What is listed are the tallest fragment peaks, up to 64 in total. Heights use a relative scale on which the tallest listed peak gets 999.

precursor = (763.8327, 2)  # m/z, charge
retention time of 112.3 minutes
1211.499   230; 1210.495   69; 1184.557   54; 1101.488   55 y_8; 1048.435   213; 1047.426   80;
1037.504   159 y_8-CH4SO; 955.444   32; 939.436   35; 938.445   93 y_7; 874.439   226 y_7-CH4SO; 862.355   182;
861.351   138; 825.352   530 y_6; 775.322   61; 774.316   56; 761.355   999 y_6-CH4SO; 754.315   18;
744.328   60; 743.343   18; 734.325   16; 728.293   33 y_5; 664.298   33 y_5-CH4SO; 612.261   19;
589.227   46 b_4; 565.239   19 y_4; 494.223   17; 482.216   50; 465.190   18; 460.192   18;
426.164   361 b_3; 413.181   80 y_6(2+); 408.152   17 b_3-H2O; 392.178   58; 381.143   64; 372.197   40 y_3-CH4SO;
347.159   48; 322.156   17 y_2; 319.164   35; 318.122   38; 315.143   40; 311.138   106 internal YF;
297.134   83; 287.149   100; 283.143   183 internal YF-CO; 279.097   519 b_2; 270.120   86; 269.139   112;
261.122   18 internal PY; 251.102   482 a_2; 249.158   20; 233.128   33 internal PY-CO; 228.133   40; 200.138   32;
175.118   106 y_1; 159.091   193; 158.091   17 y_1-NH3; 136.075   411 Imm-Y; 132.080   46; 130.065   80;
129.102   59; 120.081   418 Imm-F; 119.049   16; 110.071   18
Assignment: DYFYLPYENM[Oxidation]R, 99%
Calculated monoisotopic mass: 1525.6548 Da; Bond coverage: 8 of 10; From protein: E1.1.1.30 (MEDL_3187, A0A8S3PUW0); Protein's organism: Mytilus edulis; Measured neutral mass: 1525.651 Da; Residues the ladder does not order: D1-Y2, E8-N9
Probably mixed in: QWYWSYEFC[Carbamidomethyl]R/2 at m/z 762.82, with b_2 315.143, y_3 482.216, y_5 774.316, y_6 861.351, y_7 1047.426, y_8 1210.495

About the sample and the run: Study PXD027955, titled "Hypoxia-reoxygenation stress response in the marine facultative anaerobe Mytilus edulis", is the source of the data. Sample origin: Mytilus edulis. Recorded for this sample: material: digestive gland mitochondria; extract: phosphoprotein enrichment; treatment: normoxic control. Digestion: trypsin. The instrument was Q Exactive.